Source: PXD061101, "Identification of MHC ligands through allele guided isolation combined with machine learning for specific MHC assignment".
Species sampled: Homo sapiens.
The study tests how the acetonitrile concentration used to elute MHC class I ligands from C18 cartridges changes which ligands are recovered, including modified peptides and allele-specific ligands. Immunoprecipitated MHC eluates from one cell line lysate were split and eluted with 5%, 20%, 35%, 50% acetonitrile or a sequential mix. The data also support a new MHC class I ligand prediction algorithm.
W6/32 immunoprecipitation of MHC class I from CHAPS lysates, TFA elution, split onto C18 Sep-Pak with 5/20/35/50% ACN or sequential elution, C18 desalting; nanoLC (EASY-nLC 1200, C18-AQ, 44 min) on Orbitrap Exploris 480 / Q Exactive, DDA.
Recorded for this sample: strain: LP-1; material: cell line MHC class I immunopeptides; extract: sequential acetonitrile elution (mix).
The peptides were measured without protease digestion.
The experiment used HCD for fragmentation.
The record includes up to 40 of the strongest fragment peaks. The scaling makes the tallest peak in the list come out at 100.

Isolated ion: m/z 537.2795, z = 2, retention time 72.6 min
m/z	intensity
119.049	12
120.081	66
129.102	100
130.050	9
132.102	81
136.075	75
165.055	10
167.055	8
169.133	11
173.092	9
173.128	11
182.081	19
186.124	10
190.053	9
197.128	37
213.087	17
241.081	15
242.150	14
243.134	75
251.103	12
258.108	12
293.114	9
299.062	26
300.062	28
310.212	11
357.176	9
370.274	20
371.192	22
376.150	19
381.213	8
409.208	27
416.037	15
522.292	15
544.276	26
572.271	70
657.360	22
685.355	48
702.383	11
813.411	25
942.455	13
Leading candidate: YPDPVIQEL
Posterior probability: 95%
Mods: none
Theoretical neutral mass: 1072.5441 Da
Precursor mass error: +0.3 ppm
Explained intensity: 60%
Bond coverage: 5 of 8
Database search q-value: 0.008
Protein match: Transport and Golgi organization protein 6 homolog (TANGO6, Q9C0B7)
Taxon: Homo sapiens
Measured neutral mass: 1072.544 Da
Order taken from the database: Y1-D3, P4-V5
Identified fragments: 132.102 = y(1), 243.134 = y(2)-H2O, 136.075 = imm. Y, 572.271 = b(5), 685.355 = b(6), 197.128 = PV internal, 409.208 = PDPV internal, 544.276 = a(5), 813.411 = b(7), 657.360 = a(6), 371.192 = y(3)-H2O, 376.150 = b(3), 213.087 = PD internal, 522.292 = PDPVI internal, 242.150 = IQ internal, 942.455 = b(8), 258.108 = QE internal, 169.133 = PV-CO internal, 310.212 = PVI internal